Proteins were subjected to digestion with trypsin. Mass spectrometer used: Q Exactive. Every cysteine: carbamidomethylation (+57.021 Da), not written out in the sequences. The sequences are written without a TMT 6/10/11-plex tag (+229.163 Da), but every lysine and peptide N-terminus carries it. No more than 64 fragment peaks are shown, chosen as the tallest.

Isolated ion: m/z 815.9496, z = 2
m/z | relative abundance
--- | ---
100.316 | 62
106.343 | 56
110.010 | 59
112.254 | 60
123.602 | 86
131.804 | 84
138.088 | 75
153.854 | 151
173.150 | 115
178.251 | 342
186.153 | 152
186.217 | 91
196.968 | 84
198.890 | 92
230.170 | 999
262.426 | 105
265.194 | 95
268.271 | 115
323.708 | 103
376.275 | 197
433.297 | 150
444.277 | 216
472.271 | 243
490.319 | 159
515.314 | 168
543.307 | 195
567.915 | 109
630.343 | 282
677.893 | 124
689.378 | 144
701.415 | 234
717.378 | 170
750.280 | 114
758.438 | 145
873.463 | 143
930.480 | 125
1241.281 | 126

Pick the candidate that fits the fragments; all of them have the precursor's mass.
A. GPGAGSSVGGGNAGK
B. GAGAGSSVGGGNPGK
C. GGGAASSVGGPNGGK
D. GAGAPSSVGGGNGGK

Result: C, GGGAASSVGGPNGGK. b and y ions matched: 2 for A, 9 for B, 11 for C and 3 for D.

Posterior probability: 0.99
Peaks accounted for: 376.275 = y1; 433.297 = y2; 490.319 = y3; 701.415 = y5; 758.438 = y6; 472.271 = b4; 543.307 = b5; 630.343 = b6; 717.378 = b7; 873.463 = b9; 930.480 = b10; 444.277 = a4; 515.314 = a5; 689.378 = a7; 230.170 = whole tag